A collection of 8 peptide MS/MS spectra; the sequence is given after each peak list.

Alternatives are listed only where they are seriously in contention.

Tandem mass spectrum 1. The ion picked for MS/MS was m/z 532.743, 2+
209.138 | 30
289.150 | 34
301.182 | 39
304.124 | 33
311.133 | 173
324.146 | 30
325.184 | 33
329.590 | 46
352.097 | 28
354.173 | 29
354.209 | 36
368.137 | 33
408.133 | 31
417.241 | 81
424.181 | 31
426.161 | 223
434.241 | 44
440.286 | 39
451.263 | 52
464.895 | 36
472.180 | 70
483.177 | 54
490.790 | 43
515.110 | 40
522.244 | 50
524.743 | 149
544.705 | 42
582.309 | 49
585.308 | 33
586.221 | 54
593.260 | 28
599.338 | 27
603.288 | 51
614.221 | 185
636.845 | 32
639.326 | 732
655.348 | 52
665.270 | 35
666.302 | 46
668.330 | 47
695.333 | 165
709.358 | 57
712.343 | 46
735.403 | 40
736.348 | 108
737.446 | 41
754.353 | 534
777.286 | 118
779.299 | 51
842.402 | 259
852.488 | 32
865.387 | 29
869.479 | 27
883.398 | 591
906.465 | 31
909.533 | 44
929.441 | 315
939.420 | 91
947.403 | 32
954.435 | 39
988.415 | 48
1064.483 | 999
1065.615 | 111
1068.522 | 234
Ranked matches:
1. [Gln->pyro-Glu]-QAENGMYIR 0.98
Elemental formula: C45H69N13O15S
Peak identities: y_3 +YIR = 451.263, y_4 +M = 582.309, y_5 +G = 639.326, b_4 = 426.161, b_5 +G = 483.177, b_6 +M = 614.221, b_7 +Y = 777.286, y_3-NH3 = 434.241, y_6-NH3 = 736.348, y_7-NH3 = 865.387, precursor = 1064.483

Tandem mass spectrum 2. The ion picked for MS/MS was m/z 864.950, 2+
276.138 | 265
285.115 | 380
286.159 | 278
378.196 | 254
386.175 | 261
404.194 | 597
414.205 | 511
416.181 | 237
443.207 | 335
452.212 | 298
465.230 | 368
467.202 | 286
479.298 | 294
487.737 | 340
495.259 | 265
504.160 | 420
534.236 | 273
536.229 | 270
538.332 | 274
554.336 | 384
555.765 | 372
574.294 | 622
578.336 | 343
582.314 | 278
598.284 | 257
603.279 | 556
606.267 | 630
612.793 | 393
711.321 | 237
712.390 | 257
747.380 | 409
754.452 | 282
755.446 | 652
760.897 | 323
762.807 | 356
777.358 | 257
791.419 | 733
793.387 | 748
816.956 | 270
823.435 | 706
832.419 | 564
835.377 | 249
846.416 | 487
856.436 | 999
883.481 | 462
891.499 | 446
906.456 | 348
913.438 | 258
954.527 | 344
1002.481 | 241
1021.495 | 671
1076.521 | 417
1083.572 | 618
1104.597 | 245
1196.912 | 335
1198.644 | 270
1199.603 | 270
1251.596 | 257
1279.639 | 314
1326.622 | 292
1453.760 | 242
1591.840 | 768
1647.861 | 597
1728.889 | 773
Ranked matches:
1. M[Oxidation]KQELEAEYLAIFK 0.99
Elemental formula: C79H125N17O24S
Peak identities: y_6 = 754.452, y_7 +E = 883.481, y_8 +A = 954.527, y_9 +E = 1083.572, y_12 +QEL = 1453.760, y_13++ +K = 791.419, b_2 +M[Oxidation]K = 276.138, b_3 +Q = 404.194, b_7 = 846.416, b_10 +EYL = 1251.596, precursor-NH3++ = 856.436, precursor = 1728.889

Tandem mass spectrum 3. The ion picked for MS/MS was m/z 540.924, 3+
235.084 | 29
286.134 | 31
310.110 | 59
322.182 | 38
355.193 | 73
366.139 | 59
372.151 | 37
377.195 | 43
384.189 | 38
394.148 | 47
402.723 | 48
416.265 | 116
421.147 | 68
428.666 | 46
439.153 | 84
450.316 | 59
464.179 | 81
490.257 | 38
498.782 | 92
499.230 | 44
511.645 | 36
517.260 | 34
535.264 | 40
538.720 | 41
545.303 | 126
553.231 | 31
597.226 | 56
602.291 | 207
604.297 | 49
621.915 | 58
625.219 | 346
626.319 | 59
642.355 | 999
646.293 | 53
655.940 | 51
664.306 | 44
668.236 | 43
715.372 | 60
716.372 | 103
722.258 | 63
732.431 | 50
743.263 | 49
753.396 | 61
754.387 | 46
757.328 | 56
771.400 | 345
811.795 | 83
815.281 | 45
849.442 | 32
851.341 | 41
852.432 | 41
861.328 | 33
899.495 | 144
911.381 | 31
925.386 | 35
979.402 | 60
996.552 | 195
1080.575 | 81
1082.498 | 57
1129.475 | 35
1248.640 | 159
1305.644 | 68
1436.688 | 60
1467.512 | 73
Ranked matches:
1. GEEGHDPKEPEQLR 0.99
Elemental formula: C67H105N21O26
Peak identities: y_3 +QLR = 416.265, y_4 +E = 545.303, y_5 +P = 642.355, y_6 +E = 771.400, y_7 +K = 899.495, y_8 +P = 996.552, y_8++ = 498.782, y_10 +HD = 1248.640, y_11 +G = 1305.644, b_6 = 625.219, b_9 +PKE = 979.402, y_6-H2O = 753.396, y_6-NH3 = 754.387, y_6-H2O++ = 377.195, y_8-NH3++ = 490.257, a_6 = 597.226

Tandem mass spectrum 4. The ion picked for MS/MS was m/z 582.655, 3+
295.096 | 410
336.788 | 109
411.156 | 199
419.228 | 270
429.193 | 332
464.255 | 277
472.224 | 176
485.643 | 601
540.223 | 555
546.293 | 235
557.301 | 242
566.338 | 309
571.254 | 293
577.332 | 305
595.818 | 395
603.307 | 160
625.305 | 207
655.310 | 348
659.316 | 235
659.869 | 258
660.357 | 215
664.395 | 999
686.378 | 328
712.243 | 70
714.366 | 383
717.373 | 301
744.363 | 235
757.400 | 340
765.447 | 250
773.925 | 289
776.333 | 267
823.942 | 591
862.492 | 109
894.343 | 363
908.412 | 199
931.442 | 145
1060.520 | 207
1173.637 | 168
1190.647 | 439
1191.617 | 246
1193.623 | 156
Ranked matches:
1. VTLNKPC[Carbamidomethyl]APTVTFGIK 0.90
Elemental formula: C79H132N20O22S
Peak identities: y_6 = 664.395, y_7 +T = 765.447, y_8 +P = 862.492, y_11 +PC[Carbamidomethyl]A = 1190.647, y_11++ = 595.818, y_12++ +K = 659.869, y_15++ +TLN = 823.942, int. TFGI = 419.228, int. PTVTF = 546.293, int. PTVTFG = 603.307

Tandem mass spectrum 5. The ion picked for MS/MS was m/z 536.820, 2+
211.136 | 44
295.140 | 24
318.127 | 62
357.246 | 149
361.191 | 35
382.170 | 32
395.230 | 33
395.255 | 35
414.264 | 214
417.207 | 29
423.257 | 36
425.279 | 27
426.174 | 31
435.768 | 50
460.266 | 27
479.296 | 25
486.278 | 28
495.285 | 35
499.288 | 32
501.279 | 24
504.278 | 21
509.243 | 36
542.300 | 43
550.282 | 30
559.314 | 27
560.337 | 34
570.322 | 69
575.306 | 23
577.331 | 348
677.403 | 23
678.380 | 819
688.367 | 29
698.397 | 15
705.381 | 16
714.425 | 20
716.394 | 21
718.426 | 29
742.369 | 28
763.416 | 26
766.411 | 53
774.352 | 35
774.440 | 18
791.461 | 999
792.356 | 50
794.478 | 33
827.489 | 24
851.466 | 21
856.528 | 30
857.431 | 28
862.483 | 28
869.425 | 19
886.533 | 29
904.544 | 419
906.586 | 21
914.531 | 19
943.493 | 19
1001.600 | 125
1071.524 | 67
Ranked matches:
1. APILTYGPLK 0.99
Elemental formula: C52H85N11O13
Peak identities: y_3 +PLK = 357.246, y_4 +G = 414.264, y_5 +Y = 577.331, y_6 +T = 678.380, y_7 +L = 791.461, y_8 +I = 904.544, y_9 +P = 1001.600, b_7 = 716.394, y_7-NH3 = 774.440, y_8-H2O = 886.533

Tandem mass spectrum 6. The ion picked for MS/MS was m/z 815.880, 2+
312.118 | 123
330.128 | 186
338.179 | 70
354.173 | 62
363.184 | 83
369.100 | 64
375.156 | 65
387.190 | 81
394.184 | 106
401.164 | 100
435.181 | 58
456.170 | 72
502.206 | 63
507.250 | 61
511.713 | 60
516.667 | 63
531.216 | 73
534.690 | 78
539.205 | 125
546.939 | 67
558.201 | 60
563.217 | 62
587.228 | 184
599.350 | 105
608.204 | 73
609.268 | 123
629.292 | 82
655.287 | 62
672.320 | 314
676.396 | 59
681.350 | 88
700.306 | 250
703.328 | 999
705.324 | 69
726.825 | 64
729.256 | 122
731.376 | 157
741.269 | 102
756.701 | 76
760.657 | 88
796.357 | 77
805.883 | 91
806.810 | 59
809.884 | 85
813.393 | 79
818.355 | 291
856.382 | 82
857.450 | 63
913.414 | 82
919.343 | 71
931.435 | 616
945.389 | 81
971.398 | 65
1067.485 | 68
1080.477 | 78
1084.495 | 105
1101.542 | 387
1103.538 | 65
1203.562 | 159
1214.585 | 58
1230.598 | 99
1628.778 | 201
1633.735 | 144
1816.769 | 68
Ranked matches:
1. AEEAEGILDPQDSEK 0.99
Elemental formula: C67H107N17O30
Peak identities: y_3 +SEK = 363.184, y_6 +PQD = 703.328, y_7 +D = 818.355, y_8 +L = 931.435, y_10 +GI = 1101.542, y_11 +E = 1230.598, b_3 +AEE = 330.128, b_4 +A = 401.164, b_6 +EG = 587.228, b_7 +I = 700.306, b_8 +L = 813.393, y_8-H2O = 913.414, y_10-NH3 = 1084.495, b_3-H2O = 312.118, a_7 = 672.320, int. DPQD = 456.170

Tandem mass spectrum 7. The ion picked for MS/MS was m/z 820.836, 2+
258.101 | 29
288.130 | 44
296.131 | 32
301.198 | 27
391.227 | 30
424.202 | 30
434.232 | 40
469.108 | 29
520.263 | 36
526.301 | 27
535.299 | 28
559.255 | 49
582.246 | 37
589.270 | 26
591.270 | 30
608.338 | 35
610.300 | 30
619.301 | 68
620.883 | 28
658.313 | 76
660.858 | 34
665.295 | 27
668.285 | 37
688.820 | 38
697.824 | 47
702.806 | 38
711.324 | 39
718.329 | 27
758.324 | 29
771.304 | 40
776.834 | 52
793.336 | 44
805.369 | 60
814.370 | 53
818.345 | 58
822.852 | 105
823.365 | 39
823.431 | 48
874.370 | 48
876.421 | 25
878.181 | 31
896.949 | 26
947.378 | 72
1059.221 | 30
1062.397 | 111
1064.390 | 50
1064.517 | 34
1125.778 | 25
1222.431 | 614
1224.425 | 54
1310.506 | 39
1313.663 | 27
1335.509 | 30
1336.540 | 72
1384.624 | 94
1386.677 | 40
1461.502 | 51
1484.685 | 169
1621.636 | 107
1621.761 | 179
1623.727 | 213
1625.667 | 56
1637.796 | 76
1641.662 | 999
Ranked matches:
1. GTFIC[Carbamidomethyl]DEC[Carbamidomethyl]C[Carbamidomethyl]SVHR 0.99
Elemental formula: C65H101N21O23S3
Peak identities: y_5 = 658.313, y_6 +C[Carbamidomethyl] = 818.345, y_7 +E = 947.378, y_8 +D = 1062.397, y_9 +C[Carbamidomethyl] = 1222.431, y_10 +I = 1335.509, b_3-H2O = 288.130

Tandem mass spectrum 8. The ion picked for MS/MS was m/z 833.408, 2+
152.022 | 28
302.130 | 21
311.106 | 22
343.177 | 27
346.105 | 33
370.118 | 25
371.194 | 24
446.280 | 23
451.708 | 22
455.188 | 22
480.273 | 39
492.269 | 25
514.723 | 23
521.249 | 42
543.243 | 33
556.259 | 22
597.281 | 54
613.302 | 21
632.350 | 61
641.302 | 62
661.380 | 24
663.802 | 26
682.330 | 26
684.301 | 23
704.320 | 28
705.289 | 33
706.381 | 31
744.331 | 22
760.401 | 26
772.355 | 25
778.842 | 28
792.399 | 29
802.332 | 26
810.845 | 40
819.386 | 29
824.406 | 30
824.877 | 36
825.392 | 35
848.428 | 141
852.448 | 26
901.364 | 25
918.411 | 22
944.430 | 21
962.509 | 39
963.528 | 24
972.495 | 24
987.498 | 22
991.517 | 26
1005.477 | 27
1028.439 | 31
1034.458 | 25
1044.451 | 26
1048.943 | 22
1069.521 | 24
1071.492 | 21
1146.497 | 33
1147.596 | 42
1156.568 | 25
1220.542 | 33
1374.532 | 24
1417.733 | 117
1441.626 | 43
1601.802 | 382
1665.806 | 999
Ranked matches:
1. KM[Oxidation]ENWLSEWWLK 0.90
Elemental formula: C79H112N18O20S
Peak identities: y_3 +WLK = 446.280, y_4 +W = 632.350, y_6 +SE = 848.428, y_8 +WL = 1147.596, b_5 = 705.289, b_8 +LSE = 1034.458, b_9 +W = 1220.542, b_5-CH4SO = 641.302, precursor-H2O++ = 824.406, precursor = 1665.806

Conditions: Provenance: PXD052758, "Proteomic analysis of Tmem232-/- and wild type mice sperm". Derived from Mus musculus. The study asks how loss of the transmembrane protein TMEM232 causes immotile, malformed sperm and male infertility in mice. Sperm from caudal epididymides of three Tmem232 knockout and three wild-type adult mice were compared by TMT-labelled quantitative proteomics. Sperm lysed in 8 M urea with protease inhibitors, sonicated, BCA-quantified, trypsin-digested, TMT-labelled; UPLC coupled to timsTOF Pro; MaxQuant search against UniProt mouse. The enzyme used for digestion was trypsin. The mass spectrometer used for acquisition was timsTOF Pro. Peaks come from MaxQuant's processed lists, in which most multiply charged fragments are given as 1+.